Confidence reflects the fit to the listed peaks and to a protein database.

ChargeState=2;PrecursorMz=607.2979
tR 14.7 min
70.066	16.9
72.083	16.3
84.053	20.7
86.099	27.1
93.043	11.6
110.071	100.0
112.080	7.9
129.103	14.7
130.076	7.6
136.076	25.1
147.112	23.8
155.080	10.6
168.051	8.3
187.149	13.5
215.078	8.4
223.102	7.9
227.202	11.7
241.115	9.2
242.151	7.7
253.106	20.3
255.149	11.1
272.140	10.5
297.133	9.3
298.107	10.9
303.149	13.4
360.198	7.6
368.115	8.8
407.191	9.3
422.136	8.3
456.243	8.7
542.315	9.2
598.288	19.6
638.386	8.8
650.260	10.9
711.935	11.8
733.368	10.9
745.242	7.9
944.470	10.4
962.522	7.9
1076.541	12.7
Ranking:
  HDDILNFSPR (60%)
  none of these (40%)
Observed mass: 1212.581 Da
Labelled peaks:
- immonium P, 70.066
- immonium L/I, 86.099
- immonium H, 110.071
- y(2)-NH3, 255.149
- b(3), 368.115
- internal DILN, 456.243
- parent-H2O^2+, 598.288
- y(8)-NH3, 944.470
- y(9), 1076.541

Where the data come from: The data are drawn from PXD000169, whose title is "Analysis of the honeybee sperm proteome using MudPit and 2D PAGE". Organism: Apis mellifera. The study catalogues the proteins of honeybee sperm. Sperm was separated from seminal fluid of pooled ejaculates from sexually mature males and analysed by 2D PAGE with LC-MS of spots and by gel-free MudPIT. Conditions of this sample: material: sperm; time: adult male, 2-3 weeks after emergence; method: MudPIT, strong cation exchange then C18, Agilent QTOF. Proteins were digested with trypsin.